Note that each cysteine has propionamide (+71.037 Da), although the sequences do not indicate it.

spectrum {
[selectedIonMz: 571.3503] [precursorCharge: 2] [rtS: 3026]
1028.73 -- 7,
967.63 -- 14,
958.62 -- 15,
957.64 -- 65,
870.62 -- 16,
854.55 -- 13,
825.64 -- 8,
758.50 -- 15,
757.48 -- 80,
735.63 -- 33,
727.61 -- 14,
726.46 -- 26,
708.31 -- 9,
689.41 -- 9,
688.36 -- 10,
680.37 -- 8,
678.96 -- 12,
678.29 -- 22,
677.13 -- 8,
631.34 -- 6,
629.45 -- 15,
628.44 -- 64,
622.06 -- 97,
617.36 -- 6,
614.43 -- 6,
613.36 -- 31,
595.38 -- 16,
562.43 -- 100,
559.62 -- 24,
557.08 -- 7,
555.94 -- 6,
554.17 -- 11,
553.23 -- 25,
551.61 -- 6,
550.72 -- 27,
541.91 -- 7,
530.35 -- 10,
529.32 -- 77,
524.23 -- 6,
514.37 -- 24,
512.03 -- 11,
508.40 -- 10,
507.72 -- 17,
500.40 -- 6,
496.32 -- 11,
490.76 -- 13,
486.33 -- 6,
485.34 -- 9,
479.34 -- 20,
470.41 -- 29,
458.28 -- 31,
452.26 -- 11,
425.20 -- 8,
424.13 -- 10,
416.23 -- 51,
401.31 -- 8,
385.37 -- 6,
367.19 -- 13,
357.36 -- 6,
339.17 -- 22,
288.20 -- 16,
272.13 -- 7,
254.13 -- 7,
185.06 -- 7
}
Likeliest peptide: IASLEVIQIR
How sure: almost certain, 99%
Formula: C51H92N14O15
Calculated monoisotopic mass: 1140.6867 Da
Error: -0.5 ppm
Explained intensity: 58%
Precursor neutral mass: 1140.686 Da
Assigned peaks: parent-H2O++ 562.43, y(6) 757.48, y(4) 529.32, y(8) 957.64, y(5) 628.44, y(3) 416.23, b(6) 613.36, b(7) 726.46, b(5) 514.37, y(8)++ 479.34, b(6)-H2O 595.38, y(7) 870.62, y(2) 288.20, y(5) iso1 629.45, y(8) iso1 958.62, y(6) iso1 758.50, b(9) 967.63, b(7) iso1 727.61, b(8) 854.55, b(4)-H2O 367.19, b(5)-H2O 496.32, y(4) iso1 530.35, b(3) 272.13, b(2) 185.06, b(3)-H2O 254.13, y(9) 1028.73, b(4) 385.37, b(6) iso1 614.43, a(4) 357.36

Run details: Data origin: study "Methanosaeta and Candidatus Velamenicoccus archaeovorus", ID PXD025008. Sample conditions: run type: fraction series; organism: Methanosaeta and Candidatus Velamenicoccus archaeovorus (enrichment culture); material: cells; medium: methanogenic medium with limonene as carbon source; extract: 10 000 S pellet (10kS cells); fraction: gel slice 02. Proteins were proteolysed with trypsin. Fragment spectra were generated by CID and measured on LTQ Orbitrap Velos. Fragment tolerance: 0.5 m/z.